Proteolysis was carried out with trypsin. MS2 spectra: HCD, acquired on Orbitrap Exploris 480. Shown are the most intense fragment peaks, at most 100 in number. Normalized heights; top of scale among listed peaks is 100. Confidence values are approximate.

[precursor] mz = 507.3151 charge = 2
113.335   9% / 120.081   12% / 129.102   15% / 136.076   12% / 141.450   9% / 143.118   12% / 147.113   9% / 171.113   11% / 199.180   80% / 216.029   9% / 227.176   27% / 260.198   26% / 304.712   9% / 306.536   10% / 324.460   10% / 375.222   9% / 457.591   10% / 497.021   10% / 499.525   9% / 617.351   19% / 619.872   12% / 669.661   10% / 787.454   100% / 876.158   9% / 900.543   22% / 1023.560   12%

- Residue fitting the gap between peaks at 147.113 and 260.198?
  The separation is 113.085, consistent with leucine or isoleucine (L/I) at residue mass 113.084.

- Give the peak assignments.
  129.102 (y1-H2O); 143.118 (internal LG-CO); 147.113 (y1); 171.113 (internal LG); 199.180 (a2); 227.176 (b2); 260.198 (y2); 375.222 (y3); 617.351 (y5); 787.454 (y7); 900.543 (y8)

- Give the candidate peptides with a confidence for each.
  {"LLGLELDLK": 0.99}